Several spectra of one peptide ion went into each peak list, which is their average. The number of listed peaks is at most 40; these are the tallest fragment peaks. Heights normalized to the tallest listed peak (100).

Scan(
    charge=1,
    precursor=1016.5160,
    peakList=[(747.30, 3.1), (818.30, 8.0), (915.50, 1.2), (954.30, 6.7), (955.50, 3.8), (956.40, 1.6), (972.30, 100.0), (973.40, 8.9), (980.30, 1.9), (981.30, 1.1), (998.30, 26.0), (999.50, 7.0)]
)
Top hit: TPAWLSEGR - 90%
Mods: none | Elemental formula: C45H69N13O14 | Calculated monoisotopic mass: 1015.5087 Da | Matched intensity: 22% | Source protein: Anaerobic glycerol-3-phosphate dehydrogenase subunit A (glpA, P0A9C0) | Position in protein: 419-427 | Order taken from the database: T1-P2, W4-R9
Peak identities:
- y6, 747.30
- y7, 818.30
- prec-H2O, 998.30

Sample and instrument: The sample analysed here came from Escherichia coli. Fragmentation = CID. Fragment m/z values are accurate only to about 0.5.